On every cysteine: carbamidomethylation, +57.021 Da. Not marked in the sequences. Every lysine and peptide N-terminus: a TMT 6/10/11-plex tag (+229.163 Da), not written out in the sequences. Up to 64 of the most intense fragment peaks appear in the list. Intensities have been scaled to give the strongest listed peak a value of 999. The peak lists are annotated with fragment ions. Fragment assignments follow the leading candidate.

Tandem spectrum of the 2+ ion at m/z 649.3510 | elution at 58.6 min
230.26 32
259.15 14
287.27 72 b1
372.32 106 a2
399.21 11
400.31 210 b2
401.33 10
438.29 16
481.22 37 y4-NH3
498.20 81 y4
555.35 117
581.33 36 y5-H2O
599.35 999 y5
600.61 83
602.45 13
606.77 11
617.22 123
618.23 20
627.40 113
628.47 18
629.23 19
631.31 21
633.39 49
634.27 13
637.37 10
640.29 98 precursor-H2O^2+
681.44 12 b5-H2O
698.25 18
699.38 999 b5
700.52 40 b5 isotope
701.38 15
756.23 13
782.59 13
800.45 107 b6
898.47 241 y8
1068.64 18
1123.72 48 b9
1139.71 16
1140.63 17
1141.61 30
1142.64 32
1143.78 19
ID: GIPSDTPPER [99%]
Modifications: only the fixed ones
Molecular formula: C53[13C]4H93N14[15N]O19
Monoisotopic mass: 1296.6877 Da
Matched intensity: 78%
Bonds covered: 5 of 9
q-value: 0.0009
Source protein: C2 domain-containing protein (PAPYR_905, A0ABQ8UT28)
Residues: 322-331
Order not fixed by the main ion series: P3-D5, P7-E9

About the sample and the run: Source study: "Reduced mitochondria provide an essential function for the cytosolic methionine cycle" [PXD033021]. Organism(s): Paratrimastix pyriformis. Sample details: material: cells; tmt channels: differential centrifugation subcellular fractions (LOPIT). Cleavage enzyme: trypsin. Acquisition: CID on Orbitrap Fusion. Low-resolution MS/MS; allow 0.5 m/z on fragment masses.